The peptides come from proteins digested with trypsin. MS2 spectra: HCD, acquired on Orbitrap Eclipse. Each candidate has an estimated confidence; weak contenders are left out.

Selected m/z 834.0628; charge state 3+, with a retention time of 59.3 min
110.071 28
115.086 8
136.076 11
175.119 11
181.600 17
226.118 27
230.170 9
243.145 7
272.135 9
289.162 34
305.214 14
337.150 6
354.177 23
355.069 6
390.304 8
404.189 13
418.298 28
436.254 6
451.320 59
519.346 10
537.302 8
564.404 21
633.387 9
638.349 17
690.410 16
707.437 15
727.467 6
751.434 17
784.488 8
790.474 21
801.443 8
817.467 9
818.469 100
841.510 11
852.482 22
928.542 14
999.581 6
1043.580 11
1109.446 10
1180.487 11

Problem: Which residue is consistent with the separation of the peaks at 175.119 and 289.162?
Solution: The separation is 114.043, consistent with asparagine (N) at residue mass 114.043.

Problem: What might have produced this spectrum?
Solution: [TMTpro]-MTTLTPAYHAENYSPDDNR
Est. probability: 0.99
Not ruled out: n/a

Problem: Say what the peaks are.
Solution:
ion	m/z
imm. H	110.071
imm. Y	136.076
y1	175.119
y2-17	272.135
y2	289.162
tag ion	305.214
y3	404.189
b1	436.254
b2	537.302
b3	638.349
b4	751.434
b5	852.482
y9	1109.446
y10	1180.487
Probably mixed in: [TMTpro]-ITNGQPQQTTGAASGGYIK[TMTpro]/3 at m/z 834.13, with y1 451.320, b2 519.346, y2 564.404, b3 633.387, b4 690.410, y3 727.467, y4 784.488, b5 818.469, y5 841.510, y6 928.542, y7 999.581, b7 1043.580